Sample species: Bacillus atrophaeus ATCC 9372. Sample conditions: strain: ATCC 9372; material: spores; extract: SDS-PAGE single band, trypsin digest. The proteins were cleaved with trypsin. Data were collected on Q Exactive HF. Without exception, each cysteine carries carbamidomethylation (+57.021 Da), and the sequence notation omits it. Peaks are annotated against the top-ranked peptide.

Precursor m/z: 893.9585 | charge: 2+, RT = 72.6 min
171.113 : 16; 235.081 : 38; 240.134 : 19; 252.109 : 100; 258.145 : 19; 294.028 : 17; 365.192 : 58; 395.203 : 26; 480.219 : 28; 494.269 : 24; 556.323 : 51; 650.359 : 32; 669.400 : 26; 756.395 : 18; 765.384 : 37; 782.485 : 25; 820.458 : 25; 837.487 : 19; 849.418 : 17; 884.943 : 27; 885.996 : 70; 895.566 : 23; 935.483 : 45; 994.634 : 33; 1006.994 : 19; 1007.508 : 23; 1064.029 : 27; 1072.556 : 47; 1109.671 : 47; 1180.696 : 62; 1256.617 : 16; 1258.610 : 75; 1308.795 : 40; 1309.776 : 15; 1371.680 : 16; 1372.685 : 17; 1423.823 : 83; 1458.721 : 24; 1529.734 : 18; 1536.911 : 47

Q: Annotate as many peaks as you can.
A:
240.134 → b3-H2O
258.145 → b3
395.203 → y3
494.269 → y4
650.359 → y6
756.395 → y15-H2O++
765.384 → y15++
820.458 → y8
884.943 → precursor-H2O++
935.483 → y9
1072.556 → y10
1258.610 → y12
1371.680 → y13
1372.685 → y13 iso1
1458.721 → y14
1529.734 → y15

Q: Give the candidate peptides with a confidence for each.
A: GTVASLGEHDAVGVVYGR (secure)
Looks chimeric with: NHIDKADVLLLGPQVR (2+), giving b2 252.109, b3 365.192, b4 480.219, y6 669.400, y7 782.485, y8 895.566, y9 994.634, y11 1180.696, y12 1308.795, y13 1423.823, y14 1536.911